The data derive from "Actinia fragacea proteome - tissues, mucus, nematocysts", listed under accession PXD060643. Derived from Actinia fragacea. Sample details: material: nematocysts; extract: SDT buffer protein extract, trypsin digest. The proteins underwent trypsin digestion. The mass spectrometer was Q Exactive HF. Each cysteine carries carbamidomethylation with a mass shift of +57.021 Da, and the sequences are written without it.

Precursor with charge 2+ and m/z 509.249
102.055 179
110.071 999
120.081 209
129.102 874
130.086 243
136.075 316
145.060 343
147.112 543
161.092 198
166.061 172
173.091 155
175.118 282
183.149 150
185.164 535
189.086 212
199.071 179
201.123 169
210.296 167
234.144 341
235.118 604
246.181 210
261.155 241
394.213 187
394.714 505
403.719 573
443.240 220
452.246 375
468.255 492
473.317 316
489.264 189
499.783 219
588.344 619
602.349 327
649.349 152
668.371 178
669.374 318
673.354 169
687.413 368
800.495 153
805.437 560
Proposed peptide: SGAEYSYLK
Confidence in the match: very likely, 90%
Also possible: none found
Chemical formula: C46H68N10O16
Calculated mass: 1016.4815 Da
Backbone bonds with an ion: 3 of 8
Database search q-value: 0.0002
Observed mass: 1016.483 Da
Residues the ladder does not order: S1-G2, A3-E4, Y5-L8
Assignments:
  102.055 imm(E)
  129.102 y1-18
  130.086 y1-17
  136.075 imm(Y)
  145.060 b2
  147.112 y1
  673.354 y5